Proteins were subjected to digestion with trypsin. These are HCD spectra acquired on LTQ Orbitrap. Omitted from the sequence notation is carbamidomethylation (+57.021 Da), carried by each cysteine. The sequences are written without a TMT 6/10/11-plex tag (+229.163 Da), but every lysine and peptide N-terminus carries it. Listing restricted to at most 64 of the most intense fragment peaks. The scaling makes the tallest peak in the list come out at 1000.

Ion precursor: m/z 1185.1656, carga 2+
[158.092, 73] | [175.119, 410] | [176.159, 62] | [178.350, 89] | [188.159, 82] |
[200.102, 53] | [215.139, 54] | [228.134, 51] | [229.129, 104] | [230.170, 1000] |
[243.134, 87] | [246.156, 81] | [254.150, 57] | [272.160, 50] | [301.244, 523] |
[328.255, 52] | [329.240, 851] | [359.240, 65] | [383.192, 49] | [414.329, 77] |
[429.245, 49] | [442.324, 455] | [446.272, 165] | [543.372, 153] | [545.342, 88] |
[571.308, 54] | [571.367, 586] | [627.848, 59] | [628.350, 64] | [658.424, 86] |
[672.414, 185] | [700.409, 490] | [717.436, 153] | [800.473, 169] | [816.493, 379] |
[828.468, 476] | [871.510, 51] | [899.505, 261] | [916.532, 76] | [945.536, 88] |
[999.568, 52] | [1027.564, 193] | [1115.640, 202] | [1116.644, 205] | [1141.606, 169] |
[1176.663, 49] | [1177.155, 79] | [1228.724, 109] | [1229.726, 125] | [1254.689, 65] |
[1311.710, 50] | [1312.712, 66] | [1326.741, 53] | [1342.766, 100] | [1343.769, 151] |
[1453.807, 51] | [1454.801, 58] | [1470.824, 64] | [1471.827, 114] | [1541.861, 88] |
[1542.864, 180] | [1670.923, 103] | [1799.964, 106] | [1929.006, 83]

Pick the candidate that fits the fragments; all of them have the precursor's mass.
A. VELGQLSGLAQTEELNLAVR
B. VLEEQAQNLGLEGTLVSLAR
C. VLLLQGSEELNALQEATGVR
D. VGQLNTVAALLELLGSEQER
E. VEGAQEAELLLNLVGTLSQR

B, namely VLEEQAQNLGLEGTLVSLAR. The matched b and y ions number 3 for A, 23 for B, 3 for C, 2 for D and 3 for E.

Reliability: near certain, 99%
Peak labels: 175.119 (y_1+), 246.156 (y_2+), 359.240 (y_3+), 446.272 (y_4+), 545.342 (y_5+), 658.424 (y_6+), 816.493 (y_8+), 945.536 (y_9+), 1115.640 (y_11+), 1228.724 (y_12+), 1342.766 (y_13+), 1470.824 (y_14+), 1541.861 (y_15+), 329.240 (b_1+), 442.324 (b_2+), 571.367 (b_3+), 700.409 (b_4+), 828.468 (b_5+), 899.505 (b_6+), 1027.564 (b_7+), 1141.606 (b_8+), 1254.689 (b_9+), 1311.710 (b_10+), 158.092 (y_1-NH3+), 229.129 (y_2-NH3+), 429.245 (y_4-NH3+), 1453.807 (y_14-NH3+), 301.244 (a_1+), 414.329 (a_2+), 543.372 (a_3+), 672.414 (a_4+), 800.473 (a_5+), 871.510 (a_6+), 999.568 (a_7+), 200.102 (int QA), 215.139 (int TL), 228.134 (int NL), 243.134 (int LE), 254.150 (int GTL-H2O), 272.160 (int GTL), 230.170 (cleaved tag), 1116.644 (y_11+ isotope), 1229.726 (y_12+ isotope), 1312.712 (b_10+ isotope), 1343.769 (y_13+ isotope), 1454.801 (y_14-NH3+ isotope), 1471.827 (y_14+ isotope)